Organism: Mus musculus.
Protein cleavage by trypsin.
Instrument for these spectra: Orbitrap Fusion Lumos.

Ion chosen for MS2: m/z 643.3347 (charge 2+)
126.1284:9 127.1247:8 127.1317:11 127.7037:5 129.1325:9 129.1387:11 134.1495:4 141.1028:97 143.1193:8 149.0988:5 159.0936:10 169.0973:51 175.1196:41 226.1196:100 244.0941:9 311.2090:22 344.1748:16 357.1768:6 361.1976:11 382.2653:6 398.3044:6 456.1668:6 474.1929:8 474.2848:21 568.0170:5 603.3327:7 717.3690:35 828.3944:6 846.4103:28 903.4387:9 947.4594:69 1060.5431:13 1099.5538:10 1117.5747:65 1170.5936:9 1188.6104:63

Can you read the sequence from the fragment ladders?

With a charge of 2+, the precursor at m/z 643.3347 amounts to 1284.655 Da as a neutral molecule.

The y series goes from the C-terminus, and its starting value is water plus a proton (19.018):
y1 175.1196: +156.1018 = R
y2 361.1976: +186.0780 = W
y3 474.2848: +113.0872 = L/I
y4 603.3327: +129.0479 = E
y5 717.3690: +114.0363 = N
y6 846.4103: +129.0413 = E
y7 947.4594: +101.0491 = T
y8 1060.5431: +113.0837 = L/I
y9 1117.5747: +57.0316 = G
y10 1188.6104: +71.0357 = A
What is left from the last y ion to MH+: 97.05 = P

b series | from N-terminus | start H+ (1.007):
b2 169.0973: +168.0900 = a gap that could be A + P
b3 226.1196: +57.0223 = G

The peptide assignment is PAGLTENELWR, for which the calculated mass is 1284.646 Da. The ladders do not distinguish L from I.

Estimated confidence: confident, 99%
Interpreted peaks:
226.12	b3
141.10	a2
947.46	y7
1117.57	y9
1188.61	y10
169.10	b2
175.12	y1
717.37	y5
846.41	y6
474.28	y3
344.17	y2-NH3
1060.54	y8
361.20	y2
159.09	imm. W
1099.55	y9-H2O
1170.59	y10-H2O
244.09	internal-EN
603.33	y4
357.18	internal-NEL
828.39	y6-H2O